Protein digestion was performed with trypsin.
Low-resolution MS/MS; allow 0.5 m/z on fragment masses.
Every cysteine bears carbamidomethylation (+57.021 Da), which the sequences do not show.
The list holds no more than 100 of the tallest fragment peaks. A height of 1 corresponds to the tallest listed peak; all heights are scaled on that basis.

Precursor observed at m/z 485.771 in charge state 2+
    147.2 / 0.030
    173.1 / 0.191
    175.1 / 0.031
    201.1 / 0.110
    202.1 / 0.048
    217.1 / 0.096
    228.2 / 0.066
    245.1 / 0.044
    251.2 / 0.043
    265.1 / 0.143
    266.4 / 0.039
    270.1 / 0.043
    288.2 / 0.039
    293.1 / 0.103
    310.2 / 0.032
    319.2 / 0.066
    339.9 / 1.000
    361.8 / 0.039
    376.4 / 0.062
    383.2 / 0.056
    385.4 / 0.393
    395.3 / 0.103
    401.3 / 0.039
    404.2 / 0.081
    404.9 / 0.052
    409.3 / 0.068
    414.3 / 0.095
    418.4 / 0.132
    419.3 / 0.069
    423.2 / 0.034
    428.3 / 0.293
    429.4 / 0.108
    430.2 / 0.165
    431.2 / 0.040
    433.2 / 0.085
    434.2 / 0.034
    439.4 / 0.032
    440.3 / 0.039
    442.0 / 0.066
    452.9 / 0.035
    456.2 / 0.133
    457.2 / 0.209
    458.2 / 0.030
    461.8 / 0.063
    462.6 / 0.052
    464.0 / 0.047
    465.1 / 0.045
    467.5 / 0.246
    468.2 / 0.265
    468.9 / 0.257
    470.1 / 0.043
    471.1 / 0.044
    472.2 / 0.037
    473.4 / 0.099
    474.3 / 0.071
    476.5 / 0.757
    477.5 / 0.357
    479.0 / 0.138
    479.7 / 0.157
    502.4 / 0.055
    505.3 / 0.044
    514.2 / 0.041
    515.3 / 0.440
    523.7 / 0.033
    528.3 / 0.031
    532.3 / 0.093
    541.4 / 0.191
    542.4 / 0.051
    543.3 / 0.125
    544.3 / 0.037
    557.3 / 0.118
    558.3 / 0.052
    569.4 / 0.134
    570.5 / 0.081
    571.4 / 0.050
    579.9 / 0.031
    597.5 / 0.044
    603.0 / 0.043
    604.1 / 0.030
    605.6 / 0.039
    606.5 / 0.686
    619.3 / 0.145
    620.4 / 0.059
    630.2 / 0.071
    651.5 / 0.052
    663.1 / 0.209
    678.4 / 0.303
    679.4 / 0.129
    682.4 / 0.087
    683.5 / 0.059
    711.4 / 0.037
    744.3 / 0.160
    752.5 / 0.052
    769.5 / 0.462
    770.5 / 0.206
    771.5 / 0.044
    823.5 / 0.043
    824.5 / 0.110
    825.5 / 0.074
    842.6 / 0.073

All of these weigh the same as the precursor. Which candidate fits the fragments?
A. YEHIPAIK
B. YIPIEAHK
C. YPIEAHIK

A fits best. Series b and y, matched ions: 11 for A, 4 for B and 6 for C.

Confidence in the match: very strong, 98%
Fragment matches: [(147.2, "y(1)"), (428.3, "y(4)"), (541.4, "y(5)"), (678.4, "y(6)"), (339.9, "y(6) 2+"), (293.1, "b(2)"), (430.2, "b(3)"), (543.3, "b(4)"), (711.4, "b(6)"), (824.5, "b(7)"), (265.1, "a(2)"), (476.5, "p-H2O 2+"), (429.4, "y(4) iso1"), (431.2, "b(3) iso1"), (542.4, "y(5) iso1"), (544.3, "b(4) iso1"), (679.4, "y(6) iso1"), (825.5, "b(7) iso1")]